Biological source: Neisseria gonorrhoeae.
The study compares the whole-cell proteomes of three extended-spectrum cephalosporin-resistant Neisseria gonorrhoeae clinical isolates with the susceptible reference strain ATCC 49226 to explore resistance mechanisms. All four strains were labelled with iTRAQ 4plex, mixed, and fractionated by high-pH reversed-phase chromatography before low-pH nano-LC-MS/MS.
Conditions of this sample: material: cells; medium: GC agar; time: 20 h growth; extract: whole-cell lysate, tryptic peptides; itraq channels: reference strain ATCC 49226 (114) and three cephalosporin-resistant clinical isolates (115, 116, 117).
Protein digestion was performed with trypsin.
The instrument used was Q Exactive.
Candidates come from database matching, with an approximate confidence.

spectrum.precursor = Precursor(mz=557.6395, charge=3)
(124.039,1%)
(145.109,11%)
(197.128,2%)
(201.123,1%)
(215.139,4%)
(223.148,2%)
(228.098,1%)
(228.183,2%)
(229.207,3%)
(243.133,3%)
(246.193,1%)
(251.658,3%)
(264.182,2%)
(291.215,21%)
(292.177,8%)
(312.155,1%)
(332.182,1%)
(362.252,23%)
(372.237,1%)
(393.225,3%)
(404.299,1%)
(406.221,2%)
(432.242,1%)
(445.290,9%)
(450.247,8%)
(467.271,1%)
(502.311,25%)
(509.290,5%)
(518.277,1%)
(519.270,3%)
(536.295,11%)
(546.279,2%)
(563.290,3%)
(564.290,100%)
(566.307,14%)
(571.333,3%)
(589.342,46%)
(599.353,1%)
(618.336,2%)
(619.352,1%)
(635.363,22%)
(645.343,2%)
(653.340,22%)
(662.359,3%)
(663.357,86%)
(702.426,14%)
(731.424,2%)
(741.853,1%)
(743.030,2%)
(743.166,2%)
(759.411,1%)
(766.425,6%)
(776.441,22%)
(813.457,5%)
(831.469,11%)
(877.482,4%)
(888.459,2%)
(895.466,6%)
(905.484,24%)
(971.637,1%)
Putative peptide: [+144.1021]-FTGNVLEISGM[+15.9949]AK[+144.1021] (prob. 99%)
Modifications: an iTRAQ 4-plex tag on the N-terminus, oxidation on M11 and an iTRAQ 4-plex tag on K13
Formula: C68[13C]6H123N17[15N]2O22S
Monoisotopic mass: 1669.8953 Da
Precursor mass error: +0.8 ppm
Explained intensity: 90%
Backbone bonds with an ion: 12 of 12
Fragment ions: 145.11 cleaved tag, 201.12 internal IS, 215.14 internal LE-CO, 243.13 internal LE, 264.18 a(1)+, 291.22 y(1)+, 292.18 b(1)+, 362.25 y(2)+, 393.23 b(2)+, 445.29 y(3)-CH4SO+, 450.25 b(3)+, 502.31 y(4)-CH4SO+, 509.29 y(3)+, 536.30 a(4)+, 546.28 b(4)-H2O+, 564.29 b(4)+, 566.31 y(4)+, 589.34 y(5)-CH4SO+, 635.36 a(5)+, 645.34 b(5)-H2O+, 653.34 y(5)+, 663.36 b(5)+, 702.43 y(6)-CH4SO+, 759.41 b(6)-NH3+, 766.43 y(6)+, 776.44 b(6)+, 831.47 y(7)-CH4SO+, 888.46 b(7)-NH3+, 895.47 y(7)+, 905.48 b(7)+